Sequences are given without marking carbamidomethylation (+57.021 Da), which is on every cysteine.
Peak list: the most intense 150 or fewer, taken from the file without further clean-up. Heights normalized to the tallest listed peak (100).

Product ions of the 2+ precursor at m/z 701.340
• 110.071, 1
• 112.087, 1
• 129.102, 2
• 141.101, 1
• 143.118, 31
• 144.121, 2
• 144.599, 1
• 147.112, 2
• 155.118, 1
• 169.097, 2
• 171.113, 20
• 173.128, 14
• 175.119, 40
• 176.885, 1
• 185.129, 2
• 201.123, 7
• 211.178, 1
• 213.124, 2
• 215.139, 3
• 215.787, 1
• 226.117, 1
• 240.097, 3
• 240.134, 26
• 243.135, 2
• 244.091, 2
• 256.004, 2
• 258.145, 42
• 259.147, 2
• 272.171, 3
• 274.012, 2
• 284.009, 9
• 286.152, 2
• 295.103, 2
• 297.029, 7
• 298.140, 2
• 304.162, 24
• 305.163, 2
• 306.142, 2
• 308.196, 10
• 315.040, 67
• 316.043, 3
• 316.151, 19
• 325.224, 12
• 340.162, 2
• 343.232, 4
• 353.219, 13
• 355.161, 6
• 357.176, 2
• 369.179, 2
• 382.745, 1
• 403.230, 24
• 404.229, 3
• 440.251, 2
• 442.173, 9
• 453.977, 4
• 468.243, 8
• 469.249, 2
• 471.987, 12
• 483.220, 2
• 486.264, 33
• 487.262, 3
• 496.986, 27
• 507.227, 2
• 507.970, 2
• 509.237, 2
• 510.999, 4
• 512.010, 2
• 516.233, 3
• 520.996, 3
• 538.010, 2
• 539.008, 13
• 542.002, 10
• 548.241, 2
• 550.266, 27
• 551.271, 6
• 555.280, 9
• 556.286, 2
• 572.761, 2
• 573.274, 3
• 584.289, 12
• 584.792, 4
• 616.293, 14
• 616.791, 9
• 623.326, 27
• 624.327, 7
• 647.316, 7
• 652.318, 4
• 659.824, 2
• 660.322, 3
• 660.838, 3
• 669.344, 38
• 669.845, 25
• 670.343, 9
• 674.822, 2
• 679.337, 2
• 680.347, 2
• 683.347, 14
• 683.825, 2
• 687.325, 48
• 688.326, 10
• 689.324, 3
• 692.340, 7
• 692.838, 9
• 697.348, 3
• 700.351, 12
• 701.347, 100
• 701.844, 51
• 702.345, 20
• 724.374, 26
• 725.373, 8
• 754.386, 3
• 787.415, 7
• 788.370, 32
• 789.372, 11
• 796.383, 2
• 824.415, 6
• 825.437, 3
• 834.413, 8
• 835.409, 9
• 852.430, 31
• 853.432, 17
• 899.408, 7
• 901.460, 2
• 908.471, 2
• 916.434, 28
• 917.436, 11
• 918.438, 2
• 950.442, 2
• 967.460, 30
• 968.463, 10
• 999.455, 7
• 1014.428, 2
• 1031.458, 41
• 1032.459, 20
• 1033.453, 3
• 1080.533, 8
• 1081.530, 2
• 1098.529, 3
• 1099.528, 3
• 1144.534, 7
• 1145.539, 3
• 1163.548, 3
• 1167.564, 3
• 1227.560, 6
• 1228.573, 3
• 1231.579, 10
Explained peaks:
110.071  imm. H
112.087  imm. R-NH3
143.118  a2
144.121  a2 13C
171.113  b2
173.128  LS-CO internal
175.119  y1
201.123  LS internal
240.134  b3-H2O
244.091  DQ internal
258.145  b3
259.147  b3 13C
286.152  y2-H2O
298.140  SLD-H2O internal
304.162  y2
305.163  y2 13C
316.151  SLD internal
353.219  b4-H2O
357.176  LDQ internal
403.230  y3
404.229  y3 13C
468.243  b5-H2O
469.249  b5-H2O 13C
486.264  y4-CH4SO
507.227  y8-H2O++
516.233  y8++
550.266  y4
551.271  y4 13C
584.289  y10-CH4SO++
584.792  y10-CH4SO++ 13C
616.293  y10++
616.791  y10++ 13C
623.326  y5-CH4SO
624.327  y5-CH4SO 13C
669.344  parent-CH4SO++
669.845  parent-CH4SO++ 13C
670.343  parent-CH4SO++ 13C2
687.325  y5
688.326  y5 13C
689.324  y5 13C2
692.340  parent-H2O++
692.838  parent-NH3++
697.348  b7-H2O
701.347  parent++
701.844  parent++ 13C
702.345  parent++ 13C2
724.374  y6-CH4SO
725.373  y6-CH4SO 13C
788.370  y6
789.372  y6 13C
834.413  b8-H2O
852.430  b8
853.432  b8 13C
899.408  y7-NH3
916.434  y7
917.436  y7 13C
918.438  y7 13C2
967.460  y8-CH4SO
968.463  y8-CH4SO 13C
999.455  b9
1014.428  y8-NH3
1031.458  y8
1032.459  y8 13C
1033.453  y8 13C2
1098.529  b10
1099.528  b10 13C
1144.534  y9
1145.539  y9 13C
1227.560  b11
1228.573  b11 13C
1231.579  y10
Likeliest peptide: GLSLDQTHM[Oxidation]VER (secure, 99%)
Elemental formula: C57H96N18O21S; Calculated mass: 1400.6718 Da; Matched intensity: 74%; Cleavages seen: 10 of 11; Protein's organism: Homo sapiens

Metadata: Taxonomy: Homo sapiens. Fragmentation was done with HCD.